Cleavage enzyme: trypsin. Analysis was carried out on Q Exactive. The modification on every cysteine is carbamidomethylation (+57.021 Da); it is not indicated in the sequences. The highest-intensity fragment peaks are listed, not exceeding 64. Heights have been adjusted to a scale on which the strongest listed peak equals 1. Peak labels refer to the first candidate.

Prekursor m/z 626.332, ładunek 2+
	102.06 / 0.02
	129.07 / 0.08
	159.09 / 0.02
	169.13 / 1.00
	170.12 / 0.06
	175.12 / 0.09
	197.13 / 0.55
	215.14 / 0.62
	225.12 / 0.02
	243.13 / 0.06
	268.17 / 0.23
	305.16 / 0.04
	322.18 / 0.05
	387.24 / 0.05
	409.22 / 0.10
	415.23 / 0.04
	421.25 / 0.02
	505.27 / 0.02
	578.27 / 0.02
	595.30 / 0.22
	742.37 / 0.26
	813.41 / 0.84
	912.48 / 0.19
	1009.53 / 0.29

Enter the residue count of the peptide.
A total of 10 residues.

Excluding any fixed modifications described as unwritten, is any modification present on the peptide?
No.

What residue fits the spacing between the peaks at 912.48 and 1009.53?
The separation is 97.05, consistent with proline (P) at residue mass 97.05.

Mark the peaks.
ion	m/z
a1	102.06
imm. W	159.09
int(PV-28)	169.13
y1	175.12
int(PV)	197.13
a2	215.14
b2-18	225.12
b2	243.13
int(PVA)	268.17
y2-17	305.16
y3	409.22
int(PVAF)	415.23
b4-18	421.25
y8^2	505.27
y4-17	578.27
y4	595.30
y5	742.37
y6	813.41
y7	912.48
y8	1009.53

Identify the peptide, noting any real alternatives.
{"EIPVAFWSFR": "almost certain"}

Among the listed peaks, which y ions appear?
y1, y3, y4, y5, y6, y7 and y8.

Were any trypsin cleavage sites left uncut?
No.

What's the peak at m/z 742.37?
m/z 742.37 is y5: the last 5 residues (FWSFR), charge 1+.